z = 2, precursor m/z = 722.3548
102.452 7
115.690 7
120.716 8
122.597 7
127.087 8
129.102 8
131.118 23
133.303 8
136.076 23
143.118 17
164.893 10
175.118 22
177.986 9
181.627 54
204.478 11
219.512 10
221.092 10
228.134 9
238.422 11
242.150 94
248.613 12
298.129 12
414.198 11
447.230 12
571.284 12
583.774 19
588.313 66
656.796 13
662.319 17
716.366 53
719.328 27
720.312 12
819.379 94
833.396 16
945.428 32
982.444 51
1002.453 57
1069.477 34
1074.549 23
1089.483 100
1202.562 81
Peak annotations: 175.118 [y1]; 242.150 [b2]; 662.319 [y6]; 719.328 [y7]; 945.428 [y9]; 1002.453 [y10]; 1089.483 [y11]; 1202.562 [y12]
Best hit: IQISGPEGSEEAAR
Certainty: 0.99
Mods: none
Mass error: -3.5 ppm
Bond coverage: 7 of 13
Precursor neutral mass: 1442.695 Da
Order taken from the database: I1-Q2, P6-E7, S9-A13

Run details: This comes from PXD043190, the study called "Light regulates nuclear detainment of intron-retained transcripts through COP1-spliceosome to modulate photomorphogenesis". The sample was obtained from Arabidopsis thaliana. Recorded for this sample: genotype: DCS2 overexpression (YFP tag); treatment: immunoprecipitation bait DCS2 (YFP tag). The peptides result from digestion with trypsin. MS instrument: Orbitrap Fusion | fragmentation: HCD.